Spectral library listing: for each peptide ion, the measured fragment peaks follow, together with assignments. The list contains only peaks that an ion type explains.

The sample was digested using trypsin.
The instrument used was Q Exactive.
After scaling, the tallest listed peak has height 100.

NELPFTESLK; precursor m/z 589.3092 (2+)
{84.044, 5} imm(E-H2O)
{84.082, 5} imm(K-NH3)
{86.097, 44} imm(L/I)
{87.056, 5} a1
{102.055, 7} imm(E)
{120.081, 5} imm(F)
{129.102, 8} y1-H2O
{147.113, 7} y1
{216.098, 26} a2
{217.134, 6} int PF-CO
{226.083, 13} b2-H2O
{244.093, 43} b2
{245.129, 6} int PF
{340.151, 5} b3-NH3
{346.177, 7} int PFT
{347.229, 6} y3
{357.177, 17} b3
{475.219, 7} int PFTE
{562.251, 7} int PFTES
{577.319, 15} y5
{724.388, 14} y6
{803.430, 5} y7-H2O
{821.441, 100} y7
{934.524, 15} y8
Conf.: 99%

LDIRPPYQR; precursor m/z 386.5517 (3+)
{86.097, 54} imm(L/I)
{101.072, 1} imm(Q)
{112.087, 4} imm(R-NH3)
{136.076, 3} imm(Y)
{175.119, 9} y1
{201.124, 12} a2
{229.118, 3} b2
{270.193, 6} int IR
{514.276, 2} int RPPY
{563.294, 6} y4
{643.322, 4} y5-NH3
{660.347, 54} y5
{799.422, 7} y6-NH3
{816.448, 8} y6
{929.532, 100} y7
{1044.559, 49} y8
Conf.: 99%

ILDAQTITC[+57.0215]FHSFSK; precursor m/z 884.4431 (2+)
{129.103, 18} y1-H2O
{147.113, 11} y1
{199.181, 44} a2
{227.175, 17} b2
{229.119, 14} int LD
{300.156, 10} int LDA
{315.131, 9} int DAQ
{342.202, 48} b3
{381.213, 21} y3
{413.240, 10} b4
{468.245, 30} y4
{605.305, 36} y5
{624.336, 10} b6-H2O
{752.372, 21} y6
{912.404, 34} y7
{1013.453, 100} y8
{1126.537, 61} y9
{1227.584, 69} y10
{1338.613, 21} y11-NH3
{1426.678, 9} y12
{1541.704, 11} y13
Conf.: 99%

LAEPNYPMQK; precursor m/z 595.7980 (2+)
{84.082, 10} imm(K-NH3)
{86.097, 100} imm(L/I)
{102.055, 11} imm(E)
{129.102, 13} y1-H2O
{130.086, 8} y1-NH3
{136.076, 10} imm(Y)
{147.113, 16} y1
{157.134, 44} a2
{185.129, 59} b2
{201.087, 8} int AE
{212.103, 17} int PN
{258.145, 15} y2-NH3
{275.171, 12} y2
{357.159, 14} int PMQ
{375.167, 15} int PNY
{439.216, 11} y7++
{503.265, 91} y4
{666.328, 24} y5
{780.370, 17} y6
{877.425, 58} y7
Conf.: 99%